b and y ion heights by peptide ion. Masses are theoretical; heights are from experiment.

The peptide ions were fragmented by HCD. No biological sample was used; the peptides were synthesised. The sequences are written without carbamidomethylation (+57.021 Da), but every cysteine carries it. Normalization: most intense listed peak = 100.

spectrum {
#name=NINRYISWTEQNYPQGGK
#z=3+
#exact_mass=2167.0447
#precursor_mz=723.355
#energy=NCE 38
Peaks
- 147.1128=10 [y1]
- 204.1343=4 [y2]
- 228.1343=6 [b2]
- 261.1557=38 [y3]
- 389.2143=9 [y4]
- 486.2671=100 [y5]
- 498.2783=15 [b4]
- 649.3304=21 [y6]
- 661.3416=17 [b5]
- 763.3734=12 [y7]
- 774.4257=19 [b6]
- 861.4577=29 [b7]
- 891.4319=5 [y8]
- 1047.5370=11 [b8]
- 1121.5222=3 [y10]
- 1277.6273=6 [b10]
}

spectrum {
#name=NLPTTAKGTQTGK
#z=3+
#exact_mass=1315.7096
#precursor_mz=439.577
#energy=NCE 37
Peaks
- 147.1128=23 [y1]
- 204.1343=36 [y2]
- 228.1343=23 [b2]
- 305.1819=37 [y3]
- 325.1870=2 [b3]
- 360.2060=15 [y7^2]
- 395.7245=12 [y8^2]
- 433.2405=11 [y4]
- 446.2484=23 [y9^2]
- 496.7722=36 [y10^2]
- 527.2824=10 [b5]
- 534.2882=12 [y5]
- 545.2986=27 [y11^2]
- 557.2986=2 [b11^2]
- 591.3097=100 [y6]
- 598.3195=2 [b6]
- 719.4046=43 [y7]
- 790.4418=42 [y8]
- 891.4894=41 [y9]
- 992.5371=26 [y10]
}

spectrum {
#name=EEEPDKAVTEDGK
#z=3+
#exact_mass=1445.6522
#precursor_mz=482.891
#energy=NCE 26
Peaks
- 147.1128=2 [y1]
- 204.1343=20 [y2]
- 259.0925=6 [b2]
- 275.1294=9 [y5^2]
- 319.1612=10 [y3]
- 324.6636=3 [y6^2]
- 424.2296=6 [y8^2]
- 448.2038=12 [y4]
- 481.7431=5 [y9^2]
- 530.2695=100 [y10^2]
- 549.2515=71 [y5]
- 594.7908=11 [y11^2]
- 648.3199=16 [y6]
- 659.3121=4 [y12^2]
- 719.3570=11 [y7]
- 799.3469=2 [b7]
- 847.4520=3 [y8]
- 962.4789=3 [y9]
}

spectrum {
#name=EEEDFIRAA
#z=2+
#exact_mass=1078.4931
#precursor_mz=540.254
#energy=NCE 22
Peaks
- 161.0921=18 [y2]
- 259.0925=23 [b2]
- 289.1765=2 [y5^2]
- 317.1932=100 [y3]
- 388.1351=5 [b3]
- 411.2112=12 [y7^2]
- 430.2773=79 [y4]
- 460.2114=3 [b7^2]
- 475.7325=3 [y8^2]
- 495.7300=3 [b8^2]
- 503.1620=4 [b4]
- 577.3456=51 [y5]
- 650.2304=5 [b5]
- 692.3726=53 [y6]
- 763.3145=3 [b6]
- 821.4152=52 [y7]
- 919.4156=4 [b7]
- 950.4578=2 [y8]
}

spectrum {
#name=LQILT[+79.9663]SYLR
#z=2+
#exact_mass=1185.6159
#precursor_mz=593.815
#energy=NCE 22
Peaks
- 175.1190=12 [y1]
- 242.1499=100 [b2]
- 288.2030=8 [y2]
- 355.2340=33 [b3]
- 451.2664=5 [y3]
- 468.3181=10 [b4]
- 473.2439=7 [y7^2]
- 537.2732=14 [y8^2]
- 538.2984=11 [y4]
- 719.3124=18 [y5]
- 832.3964=35 [y6]
- 899.4274=2 [b7]
- 945.4805=99 [y7]
- 1012.5115=3 [b8]
- 1073.5391=2 [y8]
}

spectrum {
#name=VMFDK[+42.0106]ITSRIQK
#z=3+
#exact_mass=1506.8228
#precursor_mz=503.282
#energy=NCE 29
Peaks
- 147.1128=4 [y1]
- 231.1162=9 [b2]
- 275.1714=2 [y2]
- 366.7218=1 [y6^2]
- 388.2554=1 [y3]
- 508.3166=14 [y8^2]
- 565.8300=16 [y9^2]
- 631.3886=4 [y5]
- 639.3643=100 [y10^2]
- 704.8845=42 [y11^2]
- 732.4363=17 [y6]
- 845.5203=9 [y7]
- 1015.6259=2 [y8]
- 1130.6528=2 [y9]
}

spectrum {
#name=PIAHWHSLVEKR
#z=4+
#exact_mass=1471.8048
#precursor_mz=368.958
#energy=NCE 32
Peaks
- 152.1106=1 [y2^2]
- 175.1190=74 [y1]
- 210.1237=3 [b4^2]
- 211.1441=17 [b2]
- 216.6319=1 [y3^2]
- 248.1310=2 [b6^3]
- 266.1661=8 [y4^2]
- 277.1416=3 [b7^3]
- 282.1812=10 [b3]
- 290.1715=4 [y7^3]
- 303.2139=100 [y2]
- 322.7081=5 [y5^2]
- 352.1979=1 [y8^3]
- 366.2242=7 [y6^2]
- 371.6928=29 [b6^2]
- 397.8842=13 [y9^3]
- 415.2088=43 [b7^2]
- 419.2401=13 [b4]
- 421.5633=7 [y10^3]
- 432.2565=96 [y3]
- 434.7536=24 [y7^2]
- 459.2580=2 [y11^3]
- 471.7509=4 [b8^2]
- 527.7933=12 [y8^2]
- 531.3250=66 [y4]
- 596.3227=9 [y9^2]
- 605.3195=6 [b5]
- 631.8412=8 [y10^2]
- 644.4090=24 [y5]
- 731.4410=47 [y6]
- 742.3784=4 [b6]
- 829.4104=3 [b7]
- 868.4999=21 [y7]
- 1054.5792=8 [y8]
}

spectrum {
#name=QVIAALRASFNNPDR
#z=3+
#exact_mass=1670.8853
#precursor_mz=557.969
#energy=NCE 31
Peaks
- 175.1190=16 [y1]
- 194.1030=1 [y3^2]
- 228.1343=9 [b2]
- 341.2183=2 [b3]
- 387.1987=7 [y3]
- 501.2416=3 [y4]
- 538.7653=4 [y9^2]
- 586.3328=1 [b11^2]
- 595.3073=15 [y10^2]
- 615.2845=4 [y5]
- 630.8258=39 [y11^2]
- 666.3444=84 [y12^2]
- 722.8864=100 [y13^2]
- 762.3529=2 [y6]
- 772.4206=7 [y14^2]
- 849.3849=1 [y7]
- 920.4221=2 [y8]
}

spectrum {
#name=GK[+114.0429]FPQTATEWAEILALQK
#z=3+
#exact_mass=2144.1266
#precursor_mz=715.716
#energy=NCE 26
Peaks
- 147.1128=13 [y1]
- 275.1714=13 [y2]
- 300.1666=25 [b2]
- 387.2007=3 [b6^2]
- 388.2554=23 [y3]
- 422.7192=5 [b7^2]
- 443.2738=5 [y8^2]
- 447.2350=60 [b3]
- 459.2926=84 [y4]
- 473.2431=8 [b8^2]
- 536.3135=22 [y9^2]
- 537.7643=9 [b9^2]
- 544.2878=4 [b4]
- 572.3766=55 [y5]
- 630.8040=11 [b10^2]
- 651.3586=5 [y11^2]
- 666.3226=20 [b11^2]
- 672.3464=14 [b5]
- 685.4607=48 [y6]
- 686.8772=3 [y12^2]
- 730.8439=22 [b12^2]
- 773.3940=16 [b6]
- 787.3859=12 [b13^2]
- 814.5033=100 [y7]
- 843.9279=10 [b14^2]
- 844.4312=33 [b7]
- 849.9567=30 [y15^2]
- 879.4465=5 [b15^2]
- 885.5404=91 [y8]
- 923.4909=17 [y16^2]
- 945.4789=19 [b8]
- 1071.6198=54 [y9]
- 1074.5215=52 [b9]
- 1200.6624=17 [y10]
- 1260.6007=9 [b10]
- 1301.7100=16 [y11]
- 1331.6378=5 [b11]
- 1460.6804=5 [b12]
}

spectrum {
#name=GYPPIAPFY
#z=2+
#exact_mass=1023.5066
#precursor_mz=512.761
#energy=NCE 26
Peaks
- 182.0812=100 [y1]
- 221.0921=13 [b2]
- 318.1448=4 [b3]
- 329.1496=8 [y2]
- 426.2024=25 [y3]
- 497.2395=10 [y4]
- 528.2817=6 [b5]
- 599.3188=27 [b6]
- 696.3715=6 [b7]
- 707.3763=8 [y6]
- 804.4291=45 [y7]
- 843.4399=32 [b8]
}

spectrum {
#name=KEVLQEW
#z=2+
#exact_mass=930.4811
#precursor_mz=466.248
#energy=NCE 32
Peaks
- 205.0972=100 [y1]
- 258.1448=17 [b2]
- 357.2133=23 [b3]
- 470.2973=28 [b4]
- 598.3559=14 [b5]
- 727.3985=19 [b6]
}

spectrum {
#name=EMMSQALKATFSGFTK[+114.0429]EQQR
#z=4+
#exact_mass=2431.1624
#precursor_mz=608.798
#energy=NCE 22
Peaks
- 261.0904=3 [b2]
- 431.2361=1 [y3]
- 452.2358=3 [y6^2]
- 547.9496=4 [y13^3]
- 554.2807=4 [y8^2]
- 560.2787=2 [y4]
- 585.6443=4 [y14^3]
- 597.7968=7 [y9^2]
- 609.3234=100 [y15^3]
- 652.0095=7 [y16^3]
- 671.3309=12 [y10^2]
- 681.0202=38 [y17^3]
- 721.8548=5 [y11^2]
- 724.7004=27 [y18^3]
- 757.3734=4 [y12^2]
- 768.3806=2 [y19^3]
- 802.4166=2 [y5]
}

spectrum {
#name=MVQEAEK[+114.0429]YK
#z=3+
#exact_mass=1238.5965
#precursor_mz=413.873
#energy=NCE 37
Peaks
- 147.1128=51 [y1]
- 231.1162=34 [b2]
- 310.1761=100 [y2]
- 359.1747=40 [b3]
- 488.2173=16 [b4]
- 552.3140=57 [y3]
- 559.2545=2 [b5]
- 681.3566=21 [y4]
- 752.3937=18 [y5]
- 881.4363=11 [y6]
}

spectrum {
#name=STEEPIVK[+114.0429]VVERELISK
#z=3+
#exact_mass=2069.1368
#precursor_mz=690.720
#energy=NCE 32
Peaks
- 147.1128=6 [y1]
- 189.0870=16 [b2]
- 234.1448=15 [y2]
- 318.1296=7 [b3]
- 347.2289=7 [y3]
- 447.1722=5 [b4]
- 460.3130=2 [y4]
- 536.8217=2 [y9^2]
- 657.8906=7 [y10^2]
- 707.4248=13 [y11^2]
- 745.4567=4 [y6]
- 763.9669=9 [y12^2]
- 812.4932=100 [y13^2]
- 874.4993=4 [y7]
- 877.0145=19 [y14^2]
- 941.5358=28 [y15^2]
- 973.5677=5 [y8]
- 992.0597=1 [y16^2]
- 1072.6361=7 [y9]
- 1314.7739=5 [y10]
- 1413.8424=3 [y11]
}